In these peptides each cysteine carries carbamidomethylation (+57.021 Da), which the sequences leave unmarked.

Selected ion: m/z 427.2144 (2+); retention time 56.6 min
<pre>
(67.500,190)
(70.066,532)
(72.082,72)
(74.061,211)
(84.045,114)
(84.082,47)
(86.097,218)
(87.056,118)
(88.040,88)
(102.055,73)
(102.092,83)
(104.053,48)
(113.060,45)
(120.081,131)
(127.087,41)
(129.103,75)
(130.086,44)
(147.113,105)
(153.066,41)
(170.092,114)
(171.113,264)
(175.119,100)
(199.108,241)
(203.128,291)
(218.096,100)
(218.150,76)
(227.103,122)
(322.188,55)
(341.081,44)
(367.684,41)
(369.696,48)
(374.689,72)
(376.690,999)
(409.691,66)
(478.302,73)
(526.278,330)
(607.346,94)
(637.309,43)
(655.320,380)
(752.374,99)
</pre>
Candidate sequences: {"TPEGFFR": "high, 99%"}
Chemical formula: C40H56N10O11 | Theoretical neutral mass: 852.4130 Da | Mass error: +1.5 ppm | Backbone bonds with an ion: 5 of 6 | Taxon: Pristionchus pacificus | Observed mass: 852.414 Da | Order not shown by the fragments: G4-F5
Peak assignments:
mz,ion
70.07,imm(P)
74.06,a1
84.05,imm(E-H2O)
102.06,imm(E)
120.08,imm(F)
171.11,a2
175.12,y1
199.11,b2
227.10,PE internal
322.19,y2
367.68,y6-H2O^2+
376.69,y6^2+
526.28,y4
637.31,y5-H2O
655.32,y5
752.37,y6

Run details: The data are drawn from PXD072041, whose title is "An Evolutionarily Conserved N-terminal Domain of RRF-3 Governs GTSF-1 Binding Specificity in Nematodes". Organisms in this study: Caenorhabditis briggsae and Pristionchus pacificus. Protein cleavage by trypsin. Spectra from Q Exactive Plus, fragmentation method HCD.